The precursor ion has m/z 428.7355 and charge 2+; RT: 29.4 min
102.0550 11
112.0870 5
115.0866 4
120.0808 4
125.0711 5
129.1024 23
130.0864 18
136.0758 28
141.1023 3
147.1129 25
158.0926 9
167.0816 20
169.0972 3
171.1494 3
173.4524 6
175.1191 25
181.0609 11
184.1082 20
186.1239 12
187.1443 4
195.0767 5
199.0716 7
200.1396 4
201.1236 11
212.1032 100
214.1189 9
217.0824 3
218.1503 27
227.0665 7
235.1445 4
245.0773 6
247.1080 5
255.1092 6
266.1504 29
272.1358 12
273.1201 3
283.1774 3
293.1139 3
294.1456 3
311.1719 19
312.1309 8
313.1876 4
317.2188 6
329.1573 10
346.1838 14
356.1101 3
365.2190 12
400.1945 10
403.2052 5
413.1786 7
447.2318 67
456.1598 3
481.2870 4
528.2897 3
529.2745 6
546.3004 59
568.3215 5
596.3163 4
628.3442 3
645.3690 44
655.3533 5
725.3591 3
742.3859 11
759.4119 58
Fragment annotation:
ion	m/z
y1 +R	175.1191
y3 +GN	346.1838
y4 +T	447.2318
y5 +V	546.3004
y6 +V	645.3690
y7 +N	759.4119
b2 +PN	212.1032
b3 +V	311.1719
y1-NH3	158.0926
y2-NH3	272.1358
y3-NH3	329.1573
y5-H2O	528.2897
y5-NH3	529.2745
y6-NH3	628.3442
y7-NH3	742.3859
b2-NH3	195.0767
b3-NH3	294.1456
a2	184.1082
a3	283.1774
internal-NV-CO	186.1239
internal-VT	201.1236
internal-NV	214.1189
internal-TGN-H2O	255.1092
internal-TGN	273.1201
internal-NVV	313.1876
immonium R-NH3	112.0870
Peptide call: PNVVTGNR, very high, 99%
Monoisotopic mass: 855.4563 Da
Precursor error: +0.2 ppm
Explained intensity: 61%
Cleavages seen: 6 of 7
From protein: Hep/Hag repeat protein (HMPREF0397_1721, D5RET6)
Protein positions: 365-372
Observed mass: 855.456 Da
Peptide ends: one end was not made by the enzyme
Residues the ladder does not order: G6-N7

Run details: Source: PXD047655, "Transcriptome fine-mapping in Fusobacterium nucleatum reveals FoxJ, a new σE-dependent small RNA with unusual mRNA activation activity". This sample is of Fusobacterium nucleatum subsp. nucleatum ATCC 23726 origin. The sample: strain: ATCC 23726; material: cells; genome: NZ_CP028109.1. Proteolytic enzyme: trypsin. The measurements used Orbitrap Fusion as the mass spectrometer and HCD for fragmentation.